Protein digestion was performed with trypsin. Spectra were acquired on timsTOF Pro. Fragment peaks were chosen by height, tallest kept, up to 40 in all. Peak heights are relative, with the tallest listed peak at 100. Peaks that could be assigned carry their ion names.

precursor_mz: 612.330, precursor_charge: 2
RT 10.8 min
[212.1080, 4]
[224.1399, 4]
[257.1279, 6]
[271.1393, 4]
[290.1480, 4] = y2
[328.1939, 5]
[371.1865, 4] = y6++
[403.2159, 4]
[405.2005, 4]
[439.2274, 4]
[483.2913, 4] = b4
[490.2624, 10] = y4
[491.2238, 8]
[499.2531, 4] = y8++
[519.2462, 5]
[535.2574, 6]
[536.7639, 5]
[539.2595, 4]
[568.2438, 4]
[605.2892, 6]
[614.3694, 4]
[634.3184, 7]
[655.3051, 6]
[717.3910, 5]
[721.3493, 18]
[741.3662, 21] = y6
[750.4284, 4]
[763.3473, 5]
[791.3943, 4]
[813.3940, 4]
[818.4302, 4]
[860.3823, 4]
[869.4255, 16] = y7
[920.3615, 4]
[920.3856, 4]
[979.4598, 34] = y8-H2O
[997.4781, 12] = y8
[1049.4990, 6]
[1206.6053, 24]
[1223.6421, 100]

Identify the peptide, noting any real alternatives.
- LLQQHNSIDR, 99%

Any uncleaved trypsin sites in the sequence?
Missed cleavages: none.

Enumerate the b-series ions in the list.
b4.